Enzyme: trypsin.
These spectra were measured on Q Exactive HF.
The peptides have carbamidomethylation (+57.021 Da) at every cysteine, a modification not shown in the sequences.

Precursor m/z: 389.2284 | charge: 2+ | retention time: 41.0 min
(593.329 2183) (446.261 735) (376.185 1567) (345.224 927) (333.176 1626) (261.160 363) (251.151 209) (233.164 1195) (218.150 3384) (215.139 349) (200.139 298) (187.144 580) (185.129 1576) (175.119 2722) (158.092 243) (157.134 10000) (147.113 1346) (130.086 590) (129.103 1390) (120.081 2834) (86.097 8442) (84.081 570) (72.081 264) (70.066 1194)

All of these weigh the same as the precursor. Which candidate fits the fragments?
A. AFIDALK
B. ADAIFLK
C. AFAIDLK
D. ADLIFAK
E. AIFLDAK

Candidate E, AIFLDAK.

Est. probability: 0.99
Ions assigned:
84.081 imm K-NH3
86.097 imm L/I
120.081 imm F
129.103 y1-H2O
130.086 y1-NH3
147.113 y1
157.134 a2
185.129 b2
200.139 y2-H2O
218.150 y2
233.164 int(IF-CO)
261.160 int(IF)
333.176 y3
376.185 int(FLD)
446.261 y4
593.329 y5